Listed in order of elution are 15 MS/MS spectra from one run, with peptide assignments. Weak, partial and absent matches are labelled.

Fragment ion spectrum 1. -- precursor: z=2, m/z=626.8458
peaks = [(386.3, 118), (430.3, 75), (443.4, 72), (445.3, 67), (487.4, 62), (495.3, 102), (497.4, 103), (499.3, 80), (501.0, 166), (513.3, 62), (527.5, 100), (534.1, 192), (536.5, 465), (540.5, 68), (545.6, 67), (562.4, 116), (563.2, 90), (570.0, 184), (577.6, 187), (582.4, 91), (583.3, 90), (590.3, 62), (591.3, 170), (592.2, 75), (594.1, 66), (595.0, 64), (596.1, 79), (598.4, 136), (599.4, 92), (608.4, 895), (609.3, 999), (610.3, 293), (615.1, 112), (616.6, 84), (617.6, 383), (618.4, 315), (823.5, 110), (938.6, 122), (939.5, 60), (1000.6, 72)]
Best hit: VSKDGKSKGIAY 0.99
Monoisotopic mass: 1251.6823 Da; From protein: Nucleolin (NCL, P19338); Taxon: Homo sapiens
Assigned peaks:
- 536.5: b11 2+
- 617.6: precursor-H2O 2+
- 534.1: y10 2+
- 577.6: y11 2+
- 501.0: b10 2+
- 598.4: b6-NH3
- 938.6: y9
- 823.5: y8
- 430.3: b4
- 1000.6: b10
- 487.4: b5
- 939.5: y9 M+1

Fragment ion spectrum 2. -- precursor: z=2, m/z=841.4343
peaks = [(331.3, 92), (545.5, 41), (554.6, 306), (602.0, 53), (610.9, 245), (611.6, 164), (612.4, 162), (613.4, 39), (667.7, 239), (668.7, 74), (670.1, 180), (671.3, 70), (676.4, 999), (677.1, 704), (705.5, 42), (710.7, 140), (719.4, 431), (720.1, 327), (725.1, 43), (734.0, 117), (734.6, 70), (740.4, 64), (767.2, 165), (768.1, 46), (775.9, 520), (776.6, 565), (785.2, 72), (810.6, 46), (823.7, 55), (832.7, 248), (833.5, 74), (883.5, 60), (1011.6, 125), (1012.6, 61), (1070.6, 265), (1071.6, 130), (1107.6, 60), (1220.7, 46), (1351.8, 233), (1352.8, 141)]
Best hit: SKDPNEKRDHMVLL 0.99
Monoisotopic mass: 1680.8617 Da; From protein: Green fluorescent protein (GFP, P42212); Taxon: Aequorea victoria
Assigned peaks:
- 676.4: y11 2+
- 775.9: b13 2+
- 719.4: b12 2+
- 1070.6: b9
- 832.7: precursor-H2O 2+
- 1351.8: y11
- 670.1: b11 2+
- 612.4: y5
- 1352.8: y11 M+1
- 1071.6: b9 M+1
- 1011.6: y8
- 734.0: y12 2+
- 331.3: b3
- 671.3: b6
- 1012.6: y8 M+1
- 883.5: y7
- 613.4: y5 M+1

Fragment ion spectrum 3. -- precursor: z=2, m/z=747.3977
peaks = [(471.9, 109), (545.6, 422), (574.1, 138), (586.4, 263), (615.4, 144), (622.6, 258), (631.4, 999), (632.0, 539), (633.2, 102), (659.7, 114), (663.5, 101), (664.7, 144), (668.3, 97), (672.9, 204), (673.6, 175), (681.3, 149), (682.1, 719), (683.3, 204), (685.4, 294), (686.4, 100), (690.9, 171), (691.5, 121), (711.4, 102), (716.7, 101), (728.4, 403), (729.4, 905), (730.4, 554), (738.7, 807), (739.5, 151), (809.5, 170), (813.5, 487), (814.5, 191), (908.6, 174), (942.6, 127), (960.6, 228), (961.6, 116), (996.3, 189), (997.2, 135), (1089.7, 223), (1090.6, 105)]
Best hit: KTRAEVKFEGDTL 0.99
Monoisotopic mass: 1492.7886 Da; From protein: Green fluorescent protein (GFP, P42212); Taxon: Aequorea victoria
Assigned peaks:
- 631.4: b11 2+
- 738.7: precursor-H2O 2+
- 682.1: b12 2+
- 813.5: b7
- 545.6: b9 2+
- 685.4: b6
- 586.4: b5
- 960.6: b8
- 1089.7: b9
- 814.5: b7 M+1
- 908.6: y8
- 809.5: y7
- 681.3: y6
- 942.6: b8-H2O
- 961.6: b8 M+1
- 1090.6: b9 M+1
- 686.4: b6 M+1

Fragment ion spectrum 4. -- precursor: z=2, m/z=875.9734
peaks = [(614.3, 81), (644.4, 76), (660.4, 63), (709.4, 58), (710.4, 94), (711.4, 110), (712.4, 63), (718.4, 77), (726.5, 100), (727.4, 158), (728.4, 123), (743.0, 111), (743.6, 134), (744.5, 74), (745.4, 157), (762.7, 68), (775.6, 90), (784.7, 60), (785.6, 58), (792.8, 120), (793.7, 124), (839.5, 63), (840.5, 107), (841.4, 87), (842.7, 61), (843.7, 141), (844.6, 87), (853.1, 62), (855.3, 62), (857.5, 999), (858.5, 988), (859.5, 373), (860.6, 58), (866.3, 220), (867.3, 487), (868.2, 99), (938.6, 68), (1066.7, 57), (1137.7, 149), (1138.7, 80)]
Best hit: SGKDLIAQARTGTGKTF 0.90
Monoisotopic mass: 1749.9373 Da; From protein: Nucleolar RNA helicase 2 (DDX21, Q9NR30); Taxon: Homo sapiens
Assigned peaks:
- 867.3: precursor-H2O 2+
- 1137.7: y11
- 793.7: b16 2+
- 743.0: b15 2+
- 711.4: y7
- 614.3: b6
- 1138.7: y11 M+1
- 938.6: y9
- 712.4: y7 M+1
- 1066.7: y10

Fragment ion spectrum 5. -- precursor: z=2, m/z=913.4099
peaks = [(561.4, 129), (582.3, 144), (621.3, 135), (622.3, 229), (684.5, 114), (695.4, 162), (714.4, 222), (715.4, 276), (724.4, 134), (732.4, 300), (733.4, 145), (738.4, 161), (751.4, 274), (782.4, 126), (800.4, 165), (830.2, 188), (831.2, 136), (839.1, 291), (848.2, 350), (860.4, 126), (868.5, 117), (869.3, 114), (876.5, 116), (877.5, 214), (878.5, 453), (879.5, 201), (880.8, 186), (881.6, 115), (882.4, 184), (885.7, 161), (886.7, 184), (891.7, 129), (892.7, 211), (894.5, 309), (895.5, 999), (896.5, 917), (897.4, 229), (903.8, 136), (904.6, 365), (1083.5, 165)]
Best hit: NGGLGSSGLSNGTGSTM(ox)EAL 0.60 or something unlisted 0.40
Assigned peaks:
- 904.6: precursor-H2O 2+
- 715.4: a9
- 882.4: y9
- 1083.5: y11
- 724.4: y7

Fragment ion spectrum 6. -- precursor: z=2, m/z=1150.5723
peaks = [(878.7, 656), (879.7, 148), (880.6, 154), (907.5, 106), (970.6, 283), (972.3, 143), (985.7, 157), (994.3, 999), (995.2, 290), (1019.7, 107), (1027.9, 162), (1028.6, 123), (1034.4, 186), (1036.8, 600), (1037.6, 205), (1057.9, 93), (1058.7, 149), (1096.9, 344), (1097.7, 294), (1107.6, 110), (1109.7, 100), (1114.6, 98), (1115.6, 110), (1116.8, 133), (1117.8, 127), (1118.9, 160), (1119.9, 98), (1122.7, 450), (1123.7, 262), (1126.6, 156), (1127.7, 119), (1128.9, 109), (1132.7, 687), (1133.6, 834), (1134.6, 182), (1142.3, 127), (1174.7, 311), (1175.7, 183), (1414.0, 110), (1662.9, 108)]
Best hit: NAQPQVTMQQPAVHVQGQEPL 0.90
Monoisotopic mass: 2299.1379 Da; From protein: Polyadenylate-binding protein 1 (PABPC1, P11940); Taxon: Homo sapiens
Assigned peaks:
- 994.3: y18 2+
- 1036.8: b19 2+
- 1174.7: y11
- 970.6: a9
- 1175.7: y11 M+1
- 1126.6: b10
- 1127.7: b10 M+1
- 1662.9: y15
- 907.5: y8

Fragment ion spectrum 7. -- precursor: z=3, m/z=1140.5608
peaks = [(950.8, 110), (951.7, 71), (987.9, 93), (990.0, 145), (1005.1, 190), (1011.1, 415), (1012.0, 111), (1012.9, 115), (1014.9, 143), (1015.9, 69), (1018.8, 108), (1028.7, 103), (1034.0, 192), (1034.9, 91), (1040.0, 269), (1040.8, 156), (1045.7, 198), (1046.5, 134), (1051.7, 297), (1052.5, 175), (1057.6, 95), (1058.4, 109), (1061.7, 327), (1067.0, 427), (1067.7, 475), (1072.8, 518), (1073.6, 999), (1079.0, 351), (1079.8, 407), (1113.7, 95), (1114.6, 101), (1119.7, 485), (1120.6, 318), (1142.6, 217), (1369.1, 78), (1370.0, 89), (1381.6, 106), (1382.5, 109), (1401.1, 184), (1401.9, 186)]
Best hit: ADTQKDKEQKRMAQQLQQQM(ox)QQISAASVW 0.55 or something unlisted 0.45
Assigned peaks:
- 1079.0: b18 2+ or y27 3+
- 1142.6: b19 2+
- 1401.1: b23 2+
- 1014.9: b17 2+
- 950.8: b16 2+
- 1381.6: y23 2+

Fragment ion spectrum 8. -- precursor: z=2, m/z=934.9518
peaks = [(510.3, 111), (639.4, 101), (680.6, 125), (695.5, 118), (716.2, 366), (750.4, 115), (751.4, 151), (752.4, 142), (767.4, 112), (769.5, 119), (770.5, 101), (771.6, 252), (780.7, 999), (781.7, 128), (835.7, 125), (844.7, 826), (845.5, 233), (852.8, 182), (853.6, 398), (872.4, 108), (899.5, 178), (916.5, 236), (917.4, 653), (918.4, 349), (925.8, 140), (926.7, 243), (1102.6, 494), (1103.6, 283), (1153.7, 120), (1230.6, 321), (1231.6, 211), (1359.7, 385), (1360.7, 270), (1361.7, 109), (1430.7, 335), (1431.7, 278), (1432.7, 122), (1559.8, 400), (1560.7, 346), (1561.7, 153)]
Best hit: SKEEIERMVQEAEKY 0.99
Monoisotopic mass: 1867.8986 Da; From protein: Heat shock 70 kDa protein 1A (HSPA1A, P0DMV8); Taxon: Homo sapiens
Assigned peaks:
- 780.7: b13 2+
- 844.7: b14 2+
- 1102.6: b9
- 1559.8: b13
- 1359.7: b11
- 716.2: b6 or b12 2+
- 1560.7: b13 M+1
- 1430.7: b12
- 1230.6: b10
- 1103.6: b9 M+1
- 1431.7: b12 M+1
- 1360.7: b11 M+1
- 1231.6: b10 M+1
- 925.8: precursor-H2O 2+
- 680.6: b11 2+
- 1153.7: y9
- 750.4: y6-NH3
- 767.4: y6
- 510.3: y4
- 872.4: b7
- 639.4: y5

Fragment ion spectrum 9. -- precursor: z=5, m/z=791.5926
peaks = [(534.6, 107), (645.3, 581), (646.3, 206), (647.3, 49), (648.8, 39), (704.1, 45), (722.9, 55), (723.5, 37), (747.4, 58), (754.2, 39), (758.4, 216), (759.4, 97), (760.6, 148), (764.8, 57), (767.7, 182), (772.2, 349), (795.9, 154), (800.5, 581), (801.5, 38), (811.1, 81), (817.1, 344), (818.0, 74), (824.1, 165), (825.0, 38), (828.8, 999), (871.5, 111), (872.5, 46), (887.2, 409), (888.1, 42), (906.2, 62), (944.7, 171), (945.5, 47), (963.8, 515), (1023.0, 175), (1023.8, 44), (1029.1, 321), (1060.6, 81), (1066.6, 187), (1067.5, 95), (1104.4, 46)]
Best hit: KIRHNIEDGSVQLADHYQQNTPIGDGPVLLPDNHY 0.60 or something unlisted 0.40
Assigned peaks:
- 645.3: y5
- 887.2: b23 3+
- 817.1: b21 3+
- 758.4: y6
- 646.3: y5 M+1
- 1066.6: b29 3+
- 871.5: y7
- 534.6: y9 2+
- 759.4: y6 M+1
- 872.5: y7 M+1

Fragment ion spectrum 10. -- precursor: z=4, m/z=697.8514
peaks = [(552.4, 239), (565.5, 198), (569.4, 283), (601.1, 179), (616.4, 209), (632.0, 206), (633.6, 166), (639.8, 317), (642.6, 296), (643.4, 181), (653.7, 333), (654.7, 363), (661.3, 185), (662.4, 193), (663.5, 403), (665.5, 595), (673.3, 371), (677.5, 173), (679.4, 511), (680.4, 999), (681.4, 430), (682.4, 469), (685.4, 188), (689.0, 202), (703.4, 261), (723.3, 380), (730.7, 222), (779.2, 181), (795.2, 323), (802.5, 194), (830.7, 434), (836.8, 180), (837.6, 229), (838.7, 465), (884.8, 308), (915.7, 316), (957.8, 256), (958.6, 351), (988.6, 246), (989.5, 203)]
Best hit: M(ox)KARPFPDGLAEDIDKGEVSARQEL 0.98
Monoisotopic mass: 2787.3861 Da; From protein: Elongation factor 2 (EEF2, P13639); Taxon: Homo sapiens
Assigned peaks:
- 665.5: b12 2+
- 838.7: y23 3+
- 830.7: y15 2+
- 723.3: b13 2+
- 673.3: y12 2+
- 795.2: y14 2+
- 915.7: y17 2+
- 703.4: y6
- 988.6: y9
- 730.7: y13 2+ or y20 3+
- 616.4: y5
- 565.5: b10 2+
- 802.5: y7
- 685.4: y6-H2O
- 779.2: b14 2+
- 836.8: b15 2+
- 601.1: b11 2+ or b16 3+

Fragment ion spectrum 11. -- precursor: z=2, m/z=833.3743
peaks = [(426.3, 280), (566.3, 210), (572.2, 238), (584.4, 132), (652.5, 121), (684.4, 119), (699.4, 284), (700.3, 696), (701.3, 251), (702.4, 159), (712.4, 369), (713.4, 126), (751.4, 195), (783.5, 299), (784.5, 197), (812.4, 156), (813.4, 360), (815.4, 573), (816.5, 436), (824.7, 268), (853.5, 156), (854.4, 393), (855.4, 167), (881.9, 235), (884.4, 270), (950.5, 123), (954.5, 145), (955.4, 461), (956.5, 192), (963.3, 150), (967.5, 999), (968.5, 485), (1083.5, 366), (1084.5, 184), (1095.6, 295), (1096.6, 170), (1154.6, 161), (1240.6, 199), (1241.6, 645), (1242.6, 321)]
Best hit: DNPVSAQAAIQSM(ox)NGF 0.90
Monoisotopic mass: 1664.7464 Da; From protein: CUGBP Elav-like family member 1 (CELF1, Q92879); Taxon: Homo sapiens
Assigned peaks:
- 967.5: b10
- 968.5: b10 M+1
- 854.4: b9
- 712.4: b7
- 783.5: b8
- 1095.6: b11
- 699.4: y6
- 426.3: b4
- 824.7: precursor-H2O 2+
- 566.3: b6-H2O
- 1240.6: y12
- 784.5: b8 M+1
- 1096.6: b11 M+1
- 855.4: b9 M+1
- 812.4: y7
- 954.5: y9
- 584.4: b6
- 713.4: b7 M+1
- 950.5: b10-NH3
- 684.4: a7

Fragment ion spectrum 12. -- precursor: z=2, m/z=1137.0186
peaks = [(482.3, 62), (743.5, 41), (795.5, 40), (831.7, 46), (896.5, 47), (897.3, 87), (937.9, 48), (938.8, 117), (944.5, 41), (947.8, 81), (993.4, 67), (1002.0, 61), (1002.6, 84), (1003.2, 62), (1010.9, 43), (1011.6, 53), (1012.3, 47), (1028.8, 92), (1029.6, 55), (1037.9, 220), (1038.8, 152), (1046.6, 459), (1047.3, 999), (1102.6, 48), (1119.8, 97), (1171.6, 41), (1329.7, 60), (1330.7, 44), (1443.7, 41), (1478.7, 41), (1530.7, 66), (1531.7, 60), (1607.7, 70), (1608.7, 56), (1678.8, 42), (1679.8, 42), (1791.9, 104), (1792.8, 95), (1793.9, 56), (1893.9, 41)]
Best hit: NGGLGSSGLSNGTGSTMEALTQAY 0.90
Monoisotopic mass: 2272.0278 Da; From protein: CUGBP Elav-like family member 1 (CELF1, Q92879); Taxon: Homo sapiens
Assigned peaks:
- 1791.9: b20
- 1792.8: b20 M+1
- 1607.7: b18
- 1530.7: y15
- 482.3: y4
- 1531.7: y15 M+1
- 1608.7: b18 M+1
- 1102.6: b13
- 1678.8: b19
- 1679.8: b19 M+1
- 1478.7: b17
- 743.5: b9
- 1171.6: y11
- 1443.7: y14
- 944.5: b11
- 795.5: y7

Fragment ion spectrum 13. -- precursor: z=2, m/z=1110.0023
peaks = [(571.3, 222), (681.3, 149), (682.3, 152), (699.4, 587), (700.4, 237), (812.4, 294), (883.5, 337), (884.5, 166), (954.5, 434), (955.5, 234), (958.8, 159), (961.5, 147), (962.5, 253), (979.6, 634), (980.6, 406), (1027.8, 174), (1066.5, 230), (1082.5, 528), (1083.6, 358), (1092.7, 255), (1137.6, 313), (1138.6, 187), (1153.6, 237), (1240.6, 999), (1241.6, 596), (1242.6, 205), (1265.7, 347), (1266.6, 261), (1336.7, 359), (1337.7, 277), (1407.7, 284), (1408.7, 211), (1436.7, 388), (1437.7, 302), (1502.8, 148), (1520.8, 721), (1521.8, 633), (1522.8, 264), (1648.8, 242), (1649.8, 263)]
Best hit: GFVSYDNPVSAQAAIQSM(ox)NGF 0.90
Monoisotopic mass: 2218.0001 Da; From protein: CUGBP Elav-like family member 1 (CELF1, Q92879); Taxon: Homo sapiens
Assigned peaks:
- 1240.6: y12
- 1520.8: b15
- 979.6: b9
- 1521.8: b15 M+1
- 1241.6: y12 M+1
- 699.4: y6
- 1082.5: y10
- 954.5: y9
- 980.6: b9 M+1
- 1436.7: y14
- 1336.7: b13
- 1083.6: y10 M+1
- 1265.7: b12
- 883.5: y8
- 1137.6: b11
- 1437.7: y14 M+1
- 812.4: y7
- 1407.7: b14
- 1337.7: b13 M+1
- 1649.8: b16 M+1
- 1266.6: b12 M+1
- 962.5: b9-NH3
- 1648.8: b16
- 700.4: y6 M+1
- 1153.6: y11
- 955.5: y9 M+1
- 1066.5: b10
- 571.3: y5
- 1408.7: b14 M+1
- 1138.6: b11 M+1
- 884.5: y8 M+1
- 682.3: y6-NH3
- 681.3: y6-H2O
- 1502.8: b15-H2O
- 961.5: b9-H2O

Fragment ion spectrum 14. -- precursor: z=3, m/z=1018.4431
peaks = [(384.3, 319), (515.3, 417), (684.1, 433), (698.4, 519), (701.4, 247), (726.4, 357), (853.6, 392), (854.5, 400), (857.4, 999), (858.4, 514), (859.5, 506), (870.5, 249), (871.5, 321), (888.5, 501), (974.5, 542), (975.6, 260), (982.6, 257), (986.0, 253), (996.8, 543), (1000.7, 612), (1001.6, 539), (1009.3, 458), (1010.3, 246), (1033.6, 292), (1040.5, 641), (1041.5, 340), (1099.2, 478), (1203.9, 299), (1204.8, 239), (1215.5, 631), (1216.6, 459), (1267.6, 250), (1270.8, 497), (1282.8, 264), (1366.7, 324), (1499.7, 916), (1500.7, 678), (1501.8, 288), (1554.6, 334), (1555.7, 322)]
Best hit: (pyro)-QSAGGMPGGMPGGFPGGGAPPSGGASSGPTIEEVD 0.60 or something unlisted 0.40
Assigned peaks:
- 857.4: b10
- 1499.7: y16
- 1500.7: y16 M+1
- 1215.5: b14
- 858.4: b10 M+1
- 859.5: y8
- 1216.6: b14 M+1
- 515.3: b6
- 726.4: b9
- 1554.6: b19
- 1555.7: b19 M+1
- 384.3: b5
- 1033.6: y10

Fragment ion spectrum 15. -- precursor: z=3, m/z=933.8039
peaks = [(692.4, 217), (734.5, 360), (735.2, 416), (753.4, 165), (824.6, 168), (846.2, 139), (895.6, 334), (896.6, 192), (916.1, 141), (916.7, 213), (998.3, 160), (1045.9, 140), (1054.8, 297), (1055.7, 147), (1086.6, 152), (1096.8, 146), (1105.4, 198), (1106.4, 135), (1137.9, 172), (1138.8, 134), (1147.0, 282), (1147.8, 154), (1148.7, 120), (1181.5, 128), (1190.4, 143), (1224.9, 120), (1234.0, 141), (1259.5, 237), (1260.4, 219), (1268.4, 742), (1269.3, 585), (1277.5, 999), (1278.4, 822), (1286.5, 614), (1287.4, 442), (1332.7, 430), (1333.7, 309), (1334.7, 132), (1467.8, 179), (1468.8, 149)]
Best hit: QNLAALAAAASAAQNTPSGTNALTTSSSPL 0.60 or something unlisted 0.40
Assigned peaks:
- 1286.5: b28 2+
- 1332.7: y14
- 734.5: b16 2+
- 895.6: b10
- 1333.7: y14 M+1
- 1054.8: b23 2+
- 692.4: y7
- 1105.4: b24 2+
- 896.6: b10 M+1
- 1467.8: b16
- 824.6: b9
- 753.4: b8
- 998.3: b22 2+
- 1468.8: b16 M+1
- 846.2: b19-H2O 2+
- 1148.7: y12

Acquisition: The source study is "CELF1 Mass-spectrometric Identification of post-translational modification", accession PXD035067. Sample: Homo sapiens. GFP-trap immunoprecipitation of GFP-CELF1, SDS-PAGE gel excision (50-120 kDa), trypsin or chymotrypsin digestion; nano-LC C18 45 min gradient, Orbitrap Fusion Lumos DDA top 30, CID ion trap MS/MS; Mascot search with phospho and GlyGly modifications. Digestion: chymotrypsin. The fragmentation method was CID, and the measurements were made on Orbitrap Fusion Lumos. Low-resolution MS/MS; allow 0.5 m/z on fragment masses.